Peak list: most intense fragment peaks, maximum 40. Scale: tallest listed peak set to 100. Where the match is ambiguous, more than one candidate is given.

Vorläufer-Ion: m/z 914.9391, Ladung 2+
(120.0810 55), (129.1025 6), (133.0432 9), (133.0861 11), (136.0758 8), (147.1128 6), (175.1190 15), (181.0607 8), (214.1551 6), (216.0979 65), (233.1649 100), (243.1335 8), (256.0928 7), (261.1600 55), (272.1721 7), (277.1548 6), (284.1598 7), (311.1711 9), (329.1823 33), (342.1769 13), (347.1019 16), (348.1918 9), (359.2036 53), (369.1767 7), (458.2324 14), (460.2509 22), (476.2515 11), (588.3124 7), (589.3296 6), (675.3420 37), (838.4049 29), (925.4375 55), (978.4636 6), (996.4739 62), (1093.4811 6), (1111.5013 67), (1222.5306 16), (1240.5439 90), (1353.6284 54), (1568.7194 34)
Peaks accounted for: 175.1190 (y1), 359.2036 (y3), 460.2509 (y4), 588.3124 (y5), 675.3420 (y6), 838.4049 (y7), 925.4375 (y8), 996.4739 (y9), 1111.5013 (y10), 1240.5439 (y11), 1353.6284 (y12), 1568.7194 (y14), 261.1600 (b2), 348.1918 (b3), 476.2515 (b4), 589.3296 (b5), 342.1769 (y3-NH3), 978.4636 (y9-H2O), 1093.4811 (y10-H2O), 1222.5306 (y11-H2O), 233.1649 (a2), 216.0979 (internal SQ), 243.1335 (internal LE), 311.1711 (internal ISQ-H2O), 329.1823 (internal ISQ), 120.0810 (imm F), 136.0758 (imm Y)
Best hit: FISQLEDASYSQTPSR (prob. 0.99)
Theoretical neutral mass: 1827.8639 Da
Error: -0.1 ppm
Explained intensity: 89%
Bond coverage: 13 of 15
Taxon: Spodoptera frugiperda
Precursor neutral mass: 1827.864 Da
Order not fixed by the main ion series: F1-I2, P14-S15

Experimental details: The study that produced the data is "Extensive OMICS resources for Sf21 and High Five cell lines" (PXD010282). Organisms in this study: Spodoptera frugiperda and Trichoplusia ni. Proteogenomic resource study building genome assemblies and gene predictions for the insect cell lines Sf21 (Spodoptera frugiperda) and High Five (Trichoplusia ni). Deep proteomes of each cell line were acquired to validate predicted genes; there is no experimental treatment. Sample details: strain: Sf21; material: cells; extract: tryptic peptides, high pH reversed-phase prefractionated; method: MaxQuant Andromeda peak list, HCD FTMS. Digestion enzyme: trypsin. Where isotope peaks gave a fragment's charge, it was converted to its singly charged m/z.